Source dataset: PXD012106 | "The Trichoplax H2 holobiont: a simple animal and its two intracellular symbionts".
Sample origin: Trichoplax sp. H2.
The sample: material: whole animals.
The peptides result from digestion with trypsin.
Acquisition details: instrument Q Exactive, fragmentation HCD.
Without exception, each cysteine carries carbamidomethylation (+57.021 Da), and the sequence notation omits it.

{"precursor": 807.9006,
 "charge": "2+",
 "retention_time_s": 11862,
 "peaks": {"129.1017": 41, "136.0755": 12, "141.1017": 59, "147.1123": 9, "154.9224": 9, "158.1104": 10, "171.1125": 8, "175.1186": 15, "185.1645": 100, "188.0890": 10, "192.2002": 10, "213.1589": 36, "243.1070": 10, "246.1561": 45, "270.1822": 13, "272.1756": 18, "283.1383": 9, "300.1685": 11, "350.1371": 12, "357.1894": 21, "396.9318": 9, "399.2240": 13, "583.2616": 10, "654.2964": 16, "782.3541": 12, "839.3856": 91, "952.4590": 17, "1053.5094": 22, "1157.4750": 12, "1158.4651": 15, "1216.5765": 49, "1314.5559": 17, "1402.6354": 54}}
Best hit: VIGEYTIGQAYGGMR (confident)
Chemical formula: C71H111N19O22S; Precursor mass error: -0.3 ppm; Matched intensity: 59%; Protein match: Citrate synthase (TRIADDRAFT_54073, B3RR13); Location: 77-91; Order not shown by the fragments: V1-I2, Y11-M14
What each peak is: y1 +R (175.1186) | y5 (583.2616) | y6 +A (654.2964) | y7 +Q (782.3541) | y8 +G (839.3856) | y9 +I (952.4590) | y10 +T (1053.5094) | y11 +Y (1216.5765) | y13 +GE (1402.6354) | b2 +VI (213.1589) | b3 +G (270.1822) | b4 +E (399.2240) | a2 (185.1645) | int. IG (171.1125) | imm Y (136.0755)